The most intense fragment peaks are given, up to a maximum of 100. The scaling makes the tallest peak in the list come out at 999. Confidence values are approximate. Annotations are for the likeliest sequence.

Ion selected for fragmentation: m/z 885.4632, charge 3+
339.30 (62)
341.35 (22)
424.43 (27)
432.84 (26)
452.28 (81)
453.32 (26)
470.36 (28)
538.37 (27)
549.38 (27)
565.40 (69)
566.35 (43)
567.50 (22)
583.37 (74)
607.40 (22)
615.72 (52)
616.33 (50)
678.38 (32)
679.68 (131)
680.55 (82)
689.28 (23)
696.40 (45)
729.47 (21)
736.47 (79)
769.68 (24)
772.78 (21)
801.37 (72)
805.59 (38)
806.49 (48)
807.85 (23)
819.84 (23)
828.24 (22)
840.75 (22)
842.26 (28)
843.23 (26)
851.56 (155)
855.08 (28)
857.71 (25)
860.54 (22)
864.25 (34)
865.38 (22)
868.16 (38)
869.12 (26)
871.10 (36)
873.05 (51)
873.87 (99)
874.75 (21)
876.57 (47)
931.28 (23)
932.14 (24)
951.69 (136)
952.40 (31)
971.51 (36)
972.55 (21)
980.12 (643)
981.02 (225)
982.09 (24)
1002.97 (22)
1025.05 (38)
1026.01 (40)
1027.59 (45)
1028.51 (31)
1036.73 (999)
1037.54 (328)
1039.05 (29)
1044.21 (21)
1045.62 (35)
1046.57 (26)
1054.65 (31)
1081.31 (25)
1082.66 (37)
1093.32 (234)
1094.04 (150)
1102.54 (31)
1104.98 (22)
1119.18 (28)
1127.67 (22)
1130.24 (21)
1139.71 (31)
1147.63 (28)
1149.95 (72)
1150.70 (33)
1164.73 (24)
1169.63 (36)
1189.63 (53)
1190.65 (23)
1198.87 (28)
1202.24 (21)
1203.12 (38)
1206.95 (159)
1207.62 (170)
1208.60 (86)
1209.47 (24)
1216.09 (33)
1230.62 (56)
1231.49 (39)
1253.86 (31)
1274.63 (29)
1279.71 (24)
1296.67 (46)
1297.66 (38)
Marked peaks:
mz,ion
549.38,y(5)
1230.62,y(11)
679.68,y(12)²⁺ +K
851.56,y(15)²⁺ +TEI
951.69,y(17)²⁺ +EA
980.12,y(18)²⁺ +G
1036.73,y(19)²⁺ +I
1093.32,y(20)²⁺ +I
1206.95,y(22)²⁺ +NL
470.36,b(4)
583.37,b(5) +I
696.40,b(6) +I
1054.65,b(10)
1296.67,b(12) +EI
452.28,b(4)-H2O
873.87,b(16)-H2O²⁺
1231.49,y(11) 13C
1297.66,b(12) 13C
Candidate peptides:
1. EINLIIGEATEIKPNENQVMVGDK (prob. 0.99)
Modified residues: none
Calculated monoisotopic mass: 2653.3633 Da
Precursor mass error: +1.7 ppm
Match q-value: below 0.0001
Precursor neutral mass: 2653.368 Da
Order taken from the database: E1-I2, N3-L4, E8-A9, E11-I12, P14-V19, M20-K24

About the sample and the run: The study covers Bathymodiolus thermophilus and Bathymodiolus azoricus. Experimental condition: material: gill tissue. Digested with trypsin. Fragment masses are of low resolution, good to about 0.5 m/z.